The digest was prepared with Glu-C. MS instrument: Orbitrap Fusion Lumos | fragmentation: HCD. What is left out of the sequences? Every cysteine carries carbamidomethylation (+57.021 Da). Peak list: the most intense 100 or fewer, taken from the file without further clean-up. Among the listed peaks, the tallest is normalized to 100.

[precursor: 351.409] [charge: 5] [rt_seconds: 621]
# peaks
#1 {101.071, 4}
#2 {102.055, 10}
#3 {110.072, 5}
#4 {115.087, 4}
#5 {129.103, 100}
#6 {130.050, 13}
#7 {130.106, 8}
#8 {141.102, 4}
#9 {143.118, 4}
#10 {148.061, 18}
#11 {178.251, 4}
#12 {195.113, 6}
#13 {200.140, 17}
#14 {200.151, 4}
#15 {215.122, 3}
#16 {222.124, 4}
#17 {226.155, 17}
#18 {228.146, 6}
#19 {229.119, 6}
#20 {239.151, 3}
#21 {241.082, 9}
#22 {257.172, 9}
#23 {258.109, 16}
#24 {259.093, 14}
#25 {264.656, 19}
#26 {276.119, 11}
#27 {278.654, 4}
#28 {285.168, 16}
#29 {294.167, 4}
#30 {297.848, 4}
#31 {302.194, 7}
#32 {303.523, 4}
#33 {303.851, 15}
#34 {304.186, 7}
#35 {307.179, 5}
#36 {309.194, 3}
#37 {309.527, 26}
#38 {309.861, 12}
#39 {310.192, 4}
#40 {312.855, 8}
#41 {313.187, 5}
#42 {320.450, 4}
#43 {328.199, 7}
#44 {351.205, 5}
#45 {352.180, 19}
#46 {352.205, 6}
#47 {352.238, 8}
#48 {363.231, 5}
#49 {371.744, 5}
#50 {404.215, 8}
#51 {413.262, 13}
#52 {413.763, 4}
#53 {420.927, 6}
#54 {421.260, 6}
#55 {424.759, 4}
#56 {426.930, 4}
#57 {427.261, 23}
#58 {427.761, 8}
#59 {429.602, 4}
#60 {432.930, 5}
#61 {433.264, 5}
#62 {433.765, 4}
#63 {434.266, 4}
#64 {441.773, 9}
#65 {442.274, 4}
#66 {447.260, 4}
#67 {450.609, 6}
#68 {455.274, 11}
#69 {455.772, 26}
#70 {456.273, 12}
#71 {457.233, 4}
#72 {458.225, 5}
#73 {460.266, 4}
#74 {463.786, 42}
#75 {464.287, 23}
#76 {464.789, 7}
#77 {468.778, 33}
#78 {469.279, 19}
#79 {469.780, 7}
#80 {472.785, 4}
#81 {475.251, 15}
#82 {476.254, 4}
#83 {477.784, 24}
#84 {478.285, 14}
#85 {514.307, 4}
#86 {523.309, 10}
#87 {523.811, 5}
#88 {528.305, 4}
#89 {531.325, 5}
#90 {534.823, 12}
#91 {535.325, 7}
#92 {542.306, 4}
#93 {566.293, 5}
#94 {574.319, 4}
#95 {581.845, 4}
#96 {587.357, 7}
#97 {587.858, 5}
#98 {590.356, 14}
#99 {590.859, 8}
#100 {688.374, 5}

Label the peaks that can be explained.
148.061 y(1), 276.119 y(2), 404.215 y(3), 475.251 y(4), 574.319 y(5), 228.146 b(2), 285.168 b(3), 413.262 b(4), 363.231 b(7)^2+, 427.261 b(8)^2+, 477.784 b(9)^2+, 590.356 b(11)^2+, 426.930 b(12)^3+, 450.609 b(13)^3+, 130.050 y(1)-H2O, 258.109 y(2)-H2O, 259.093 y(2)-NH3, 458.225 y(4)-NH3, 468.778 b(9)-H2O^2+, 581.845 b(11)-NH3^2+, 200.151 a(2), 257.172 a(3), 328.199 internal-AKQ, 101.071 immonium Q, 102.055 immonium E, 427.761 b(8)^2+ isotope, 469.279 b(9)-H2O^2+ isotope, 469.780 b(9)-H2O^2+ 2nd isotope, 476.254 y(4) isotope, 478.285 b(9)^2+ isotope, 590.859 b(11)^2+ isotope

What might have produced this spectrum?
1) RAGKVRGQTPKVAKQE - near certain

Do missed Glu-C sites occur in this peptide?
There are none.

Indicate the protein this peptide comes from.
Ubiquitin-like FUBI-ribosomal protein eS30 fusion protein (FAU, P62861), residues 82 to 97.

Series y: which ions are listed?
y1, y2, y3, y4 and y5.